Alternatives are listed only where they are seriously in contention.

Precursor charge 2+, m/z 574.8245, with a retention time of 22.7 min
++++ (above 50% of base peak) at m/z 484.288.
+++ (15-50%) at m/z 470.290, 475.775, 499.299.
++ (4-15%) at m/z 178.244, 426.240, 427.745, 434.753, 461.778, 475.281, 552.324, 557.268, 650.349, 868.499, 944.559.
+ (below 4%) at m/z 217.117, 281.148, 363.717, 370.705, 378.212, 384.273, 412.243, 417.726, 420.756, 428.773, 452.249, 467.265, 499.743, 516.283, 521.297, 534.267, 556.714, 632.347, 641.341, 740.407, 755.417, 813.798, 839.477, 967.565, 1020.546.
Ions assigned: 281.148 = y2 | 378.212 = b6^2 | 384.273 = b3 | 426.240 = b7-NH3^2 | 434.753 = b7^2 | 475.281 = b8-H2O^2 | 475.775 = b8-NH3^2 | 484.288 = b8^2 | 499.299 = b4 | 650.349 = y5 | 755.417 = b6 | 868.499 = b7 | 967.565 = b8 | 1020.546 = y8
Possible sequences:
1. KVRDQQLVY, 99%
Modifications: none | Elemental formula: C51H85N15O15 | Calculated monoisotopic mass: 1147.6350 Da | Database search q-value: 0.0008 | Species: Homo sapiens | Measured neutral mass: 1147.634 Da

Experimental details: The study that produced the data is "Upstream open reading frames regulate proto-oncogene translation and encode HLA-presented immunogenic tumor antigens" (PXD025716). Species sampled: Homo sapiens. Sample conditions: material: CD34-enriched hematopoietic progenitor cells from mobilized blood; clinical group: benign (no hematological malignancy); extract: HLA class I peptides (W6/32 immunoaffinity); method: nano-LC-MS/MS, Orbitrap Fusion Lumos, CID, positive. Was there a digestion step? No, the peptides were measured without protease treatment. Fragmented by CID.